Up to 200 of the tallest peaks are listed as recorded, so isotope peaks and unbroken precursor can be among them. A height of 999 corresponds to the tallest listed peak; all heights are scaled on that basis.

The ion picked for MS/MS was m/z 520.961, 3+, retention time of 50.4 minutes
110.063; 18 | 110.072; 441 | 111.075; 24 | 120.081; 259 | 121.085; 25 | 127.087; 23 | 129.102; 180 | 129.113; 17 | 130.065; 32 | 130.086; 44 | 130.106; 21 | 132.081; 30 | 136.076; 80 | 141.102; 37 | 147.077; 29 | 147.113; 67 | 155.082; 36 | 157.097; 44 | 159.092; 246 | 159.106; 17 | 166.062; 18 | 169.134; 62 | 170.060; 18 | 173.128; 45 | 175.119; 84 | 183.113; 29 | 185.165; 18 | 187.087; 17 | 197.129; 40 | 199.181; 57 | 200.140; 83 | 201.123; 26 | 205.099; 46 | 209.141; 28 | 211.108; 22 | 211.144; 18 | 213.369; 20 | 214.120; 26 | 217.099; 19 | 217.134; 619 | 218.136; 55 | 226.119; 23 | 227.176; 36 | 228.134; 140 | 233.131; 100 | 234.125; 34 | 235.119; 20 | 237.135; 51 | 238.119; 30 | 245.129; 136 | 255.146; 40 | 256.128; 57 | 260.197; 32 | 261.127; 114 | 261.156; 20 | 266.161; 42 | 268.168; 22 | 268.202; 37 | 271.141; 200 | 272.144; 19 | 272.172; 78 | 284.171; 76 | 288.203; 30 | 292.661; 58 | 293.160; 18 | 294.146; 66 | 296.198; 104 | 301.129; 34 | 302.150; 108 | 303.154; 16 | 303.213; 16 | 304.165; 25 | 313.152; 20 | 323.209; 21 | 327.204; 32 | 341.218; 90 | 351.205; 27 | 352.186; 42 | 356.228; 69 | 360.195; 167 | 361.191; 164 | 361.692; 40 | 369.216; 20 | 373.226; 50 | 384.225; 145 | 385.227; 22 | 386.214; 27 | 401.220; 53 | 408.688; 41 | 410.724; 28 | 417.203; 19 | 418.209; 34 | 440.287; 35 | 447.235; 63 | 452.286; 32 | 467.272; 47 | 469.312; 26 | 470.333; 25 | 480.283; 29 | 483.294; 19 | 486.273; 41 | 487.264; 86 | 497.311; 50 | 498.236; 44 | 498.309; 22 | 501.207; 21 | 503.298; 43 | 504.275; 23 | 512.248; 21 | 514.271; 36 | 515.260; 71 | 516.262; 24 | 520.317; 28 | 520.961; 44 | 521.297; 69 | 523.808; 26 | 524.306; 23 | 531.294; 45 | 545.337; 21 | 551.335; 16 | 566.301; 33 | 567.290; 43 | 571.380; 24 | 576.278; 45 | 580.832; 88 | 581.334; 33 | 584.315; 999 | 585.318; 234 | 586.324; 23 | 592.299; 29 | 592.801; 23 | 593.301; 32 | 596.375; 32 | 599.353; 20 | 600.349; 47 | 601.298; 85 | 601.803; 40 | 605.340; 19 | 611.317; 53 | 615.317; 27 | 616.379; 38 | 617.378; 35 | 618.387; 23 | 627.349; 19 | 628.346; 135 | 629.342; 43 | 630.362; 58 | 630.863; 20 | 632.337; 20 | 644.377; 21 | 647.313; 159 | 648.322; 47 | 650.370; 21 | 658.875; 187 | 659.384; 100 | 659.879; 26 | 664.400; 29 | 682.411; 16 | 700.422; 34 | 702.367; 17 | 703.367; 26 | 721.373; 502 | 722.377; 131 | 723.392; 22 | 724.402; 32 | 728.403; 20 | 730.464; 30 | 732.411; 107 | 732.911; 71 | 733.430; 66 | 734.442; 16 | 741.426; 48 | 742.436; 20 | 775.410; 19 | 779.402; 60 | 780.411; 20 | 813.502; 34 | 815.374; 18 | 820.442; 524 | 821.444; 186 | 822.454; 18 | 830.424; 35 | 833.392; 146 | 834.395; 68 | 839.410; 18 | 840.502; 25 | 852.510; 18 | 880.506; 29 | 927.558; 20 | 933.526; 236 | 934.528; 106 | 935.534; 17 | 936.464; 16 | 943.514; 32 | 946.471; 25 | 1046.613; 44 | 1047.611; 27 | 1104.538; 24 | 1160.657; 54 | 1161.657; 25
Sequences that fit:
* PFGVNLIVHPTNPR	very strong
Formula: C72H113N21O18
Precursor neutral mass: 1559.861 Da
Residues the ladder does not order: none
Fragment matches: 584.32 = y5, 217.13 = a2, 820.44 = y7, 721.37 = y6, 110.07 = H immonium, 120.08 = F immonium, 933.53 = y8, 585.32 = y5 13C, 271.14 = int. GVN, 658.88 = y12 2+, 821.44 = y7 13C, 129.10 = int. GV-CO, 361.19 = y6 2+, 384.23 = int. GVNL, 228.13 = int. NL, 245.13 = b2, 628.35 = b6, 722.38 = y6 13C, 302.15 = b3, 732.41 = y13 2+, 934.53 = y8 13C, 341.22 = int. NLI, 580.83 = y10 2+, 487.26 = y4, 175.12 = y1, 200.14 = int. NL-CO, 272.17 = y2, 732.91 = y13 2+ 13C, 515.26 = b5, 521.30 = precursor 3+ 13C, 292.66 = y5 2+, 630.36 = y11 2+, 199.18 = int. LI-CO, 218.14 = a2 13C, 1160.66 = y10, 611.32 = b6-NH3, 401.22 = b4, 237.14 = int. VH, 373.23 = a4, 741.43 = b7, 600.35 = a6, 467.27 = y8 2+, 205.10 = int. FG, 498.24 = b5-NH3, 520.96 = precursor 3+, 157.10 = int. GV, 1046.61 = y9, 567.29 = y5-NH3, 352.19 = y6-H2O 2+, 255.15 = y2-NH3, 361.69 = y6 2+ 13C, 227.18 = int. LI, 440.29 = int. VNLI, 418.21 = int. FGVN, 581.33 = y10 2+ 13C, 566.30 = y5-H2O, 327.20 = int. VNL, 724.40 = b7-NH3, 480.28 = b9-H2O 2+, 410.72 = y7 2+, 209.14 = int. VH-CO, 386.21 = y3, 1047.61 = y9 13C, 703.37 = y6-H2O, 523.81 = y9 2+, 214.12 = int. VN, 304.17 = int. FGV, 121.09 = F immonium 13C, 1161.66 = y10 13C, 840.50 = b8, 516.26 = b5 13C, 111.08 = H immonium 13C, 586.32 = y5 13C2, 524.31 = y9 2+ 13C, 385.23 = int. GVNL 13C, 313.15 = int. PTN, 235.12 = int. HP, 630.86 = y11 2+ 13C, 272.14 = int. GVN 13C, 293.16 = y5 2+ 13C, 822.45 = y7 13C2, 935.53 = y8 13C2, 129.11 = R immonium, 303.15 = b3 13C

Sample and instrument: Source species: Maribacter sp. MAR_2009_72. Sample conditions: strain: MAR_2009_72 (DSM 29384); material: cells; medium: HaHa_100V with 0.3 g/L casamino acids; treatment: galactose; dose: 2 g/L; time: harvest at OD600 0.25. Proteins were digested with trypsin. Data were collected with HCD fragmentation on Q Exactive HF.